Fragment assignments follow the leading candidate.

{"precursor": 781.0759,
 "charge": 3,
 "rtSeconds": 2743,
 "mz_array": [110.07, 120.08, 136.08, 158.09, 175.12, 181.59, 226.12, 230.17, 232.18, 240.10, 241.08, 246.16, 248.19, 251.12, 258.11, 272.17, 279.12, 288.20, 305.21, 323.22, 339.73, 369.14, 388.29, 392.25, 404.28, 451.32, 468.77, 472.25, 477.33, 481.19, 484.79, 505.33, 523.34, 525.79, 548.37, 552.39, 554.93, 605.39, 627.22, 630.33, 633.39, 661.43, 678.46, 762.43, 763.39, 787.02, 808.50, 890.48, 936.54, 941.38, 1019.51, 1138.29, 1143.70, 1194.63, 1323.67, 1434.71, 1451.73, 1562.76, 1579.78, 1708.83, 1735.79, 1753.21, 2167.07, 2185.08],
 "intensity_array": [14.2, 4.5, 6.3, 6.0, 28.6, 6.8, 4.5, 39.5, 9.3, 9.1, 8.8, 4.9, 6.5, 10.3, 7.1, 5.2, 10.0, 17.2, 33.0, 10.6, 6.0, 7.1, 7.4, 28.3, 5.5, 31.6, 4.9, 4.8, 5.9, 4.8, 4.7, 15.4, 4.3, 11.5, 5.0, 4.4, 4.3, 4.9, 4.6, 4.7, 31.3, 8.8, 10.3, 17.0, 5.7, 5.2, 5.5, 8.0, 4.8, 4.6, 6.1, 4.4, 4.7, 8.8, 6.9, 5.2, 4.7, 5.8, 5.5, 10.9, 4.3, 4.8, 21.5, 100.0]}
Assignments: 451.32 is y1, 678.46 is y3, 339.73 is y3^2+, 936.54 is y5, 1194.63 is y7, 1323.67 is y8, 1451.73 is y9, 1579.78 is y10, 1708.83 is y11, 392.25 is b1, 505.33 is b2, 633.39 is b3, 762.43 is b4, 890.48 is b5, 661.43 is y3-17, 1434.71 is y9-17, 1562.76 is y10-17, 477.33 is a2, 605.39 is a3, 305.21 is whole tag
Ranked matches:
1) (tmtpro)-SLQEQQEEEEEARK(tmtpro) (confidence 99%)
Modified residues: a TMTpro tag on the N-terminus and a TMTpro tag on K14
Formula: C85[13C]14H163N23[15N]4O37
Theoretical neutral mass: 2340.2054 Da
Error: +0.2 ppm
Intensity explained: 36%
Backbone bonds with an ion: 10 of 13
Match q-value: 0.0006
From protein: Myosin-10 (Myh10, Q61879)
Taxon: Mus musculus
Order not fixed by the main ion series: A12-R13

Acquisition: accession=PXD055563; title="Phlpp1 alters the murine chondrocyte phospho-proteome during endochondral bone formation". The biological source of the sample is Mus musculus. The sample: material: chondrocytes; extract: total protein (unenriched); fraction: 12. Protease for the digest: trypsin. Instrument | Orbitrap Fusion Lumos.